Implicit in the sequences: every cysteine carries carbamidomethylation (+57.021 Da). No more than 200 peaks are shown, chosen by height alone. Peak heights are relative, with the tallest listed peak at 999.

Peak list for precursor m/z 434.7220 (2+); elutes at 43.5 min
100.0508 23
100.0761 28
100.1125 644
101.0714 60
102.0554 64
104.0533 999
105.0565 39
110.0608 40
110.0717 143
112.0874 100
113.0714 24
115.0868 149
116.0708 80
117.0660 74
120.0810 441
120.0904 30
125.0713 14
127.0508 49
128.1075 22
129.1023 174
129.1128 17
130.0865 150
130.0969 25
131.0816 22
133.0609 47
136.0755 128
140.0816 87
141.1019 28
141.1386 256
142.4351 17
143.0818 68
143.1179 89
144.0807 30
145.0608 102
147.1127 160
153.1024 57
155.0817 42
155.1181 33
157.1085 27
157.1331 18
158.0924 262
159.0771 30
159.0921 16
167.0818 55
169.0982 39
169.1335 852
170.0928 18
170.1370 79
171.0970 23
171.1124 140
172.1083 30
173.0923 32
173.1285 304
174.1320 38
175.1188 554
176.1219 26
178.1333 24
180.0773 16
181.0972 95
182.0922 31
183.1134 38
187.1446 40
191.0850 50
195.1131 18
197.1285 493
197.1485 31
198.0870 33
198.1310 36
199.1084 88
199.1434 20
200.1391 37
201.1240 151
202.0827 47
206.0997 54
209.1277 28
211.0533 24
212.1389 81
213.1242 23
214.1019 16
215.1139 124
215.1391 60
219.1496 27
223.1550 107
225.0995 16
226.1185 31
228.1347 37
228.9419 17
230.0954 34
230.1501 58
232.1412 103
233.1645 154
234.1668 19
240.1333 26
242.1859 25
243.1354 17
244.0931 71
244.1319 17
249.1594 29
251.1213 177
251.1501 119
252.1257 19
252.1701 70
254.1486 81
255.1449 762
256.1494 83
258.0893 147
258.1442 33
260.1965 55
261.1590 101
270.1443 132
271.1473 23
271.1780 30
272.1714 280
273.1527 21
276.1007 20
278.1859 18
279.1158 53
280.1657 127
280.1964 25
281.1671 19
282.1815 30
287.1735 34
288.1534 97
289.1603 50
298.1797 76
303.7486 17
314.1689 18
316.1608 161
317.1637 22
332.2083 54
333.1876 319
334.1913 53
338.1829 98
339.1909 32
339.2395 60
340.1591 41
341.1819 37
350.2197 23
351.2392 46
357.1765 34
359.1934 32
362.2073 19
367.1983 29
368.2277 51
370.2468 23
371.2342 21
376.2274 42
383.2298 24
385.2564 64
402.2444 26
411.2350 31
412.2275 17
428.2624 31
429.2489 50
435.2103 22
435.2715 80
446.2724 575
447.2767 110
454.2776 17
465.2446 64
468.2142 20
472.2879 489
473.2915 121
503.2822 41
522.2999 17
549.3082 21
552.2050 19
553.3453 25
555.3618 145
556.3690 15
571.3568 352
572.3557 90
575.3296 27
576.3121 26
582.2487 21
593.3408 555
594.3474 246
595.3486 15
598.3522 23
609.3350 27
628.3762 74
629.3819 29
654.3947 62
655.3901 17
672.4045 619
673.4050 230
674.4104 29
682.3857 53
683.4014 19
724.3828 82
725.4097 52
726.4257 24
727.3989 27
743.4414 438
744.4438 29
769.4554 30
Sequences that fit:
1. GSMFLTGR	0.99
Chemical formula: C37H61N11O11S
Theoretical neutral mass: 867.4273 Da
Mass error: +2.5 ppm
Explained intensity: 29%
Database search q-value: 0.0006
Precursor neutral mass: 867.429 Da
Peak assignments:
| m/z | ion |
|---|---|
| 104.0533 | M immonium |
| 446.2724 | y4 |
| 593.3408 | y5 |
| 175.1188 | y1 |
| 120.0810 | F immonium |
| 333.1876 | y3 |
| 158.0924 | y1-NH3 |
| 594.3474 | y5 iso1 |
| 316.1608 | y3-NH3 |
| 258.0893 | b3-H2O |
| 215.1139 | y2-NH3 |
| 447.2767 | y4 iso1 |
| 232.1412 | y2 |
| 145.0608 | b2 |
| 112.0874 | R-NH3 immonium |
| 724.3828 | y6 |
| 117.0660 | a2 |
| 334.1913 | y3 iso1 |
| 429.2489 | y4-NH3 |
| 127.0508 | b2-H2O |
| 105.0565 | M immonium iso1 |
| 428.2624 | y4-H2O |
| 157.1085 | y1-H2O |
| 575.3296 | y5-H2O |
| 176.1219 | y1 iso1 |
| 576.3121 | y5-NH3 |
| 317.1637 | y3-NH3 iso1 |
| 276.1007 | b3 |
| 362.2073 | internal-FLT |
| 129.1128 | R immonium |
| 595.3486 | y5 iso2 |

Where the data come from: The biological material was derived from Drosophila melanogaster. For digestion, trypsin was used. Which instrument and fragmentation? Q Exactive and HCD.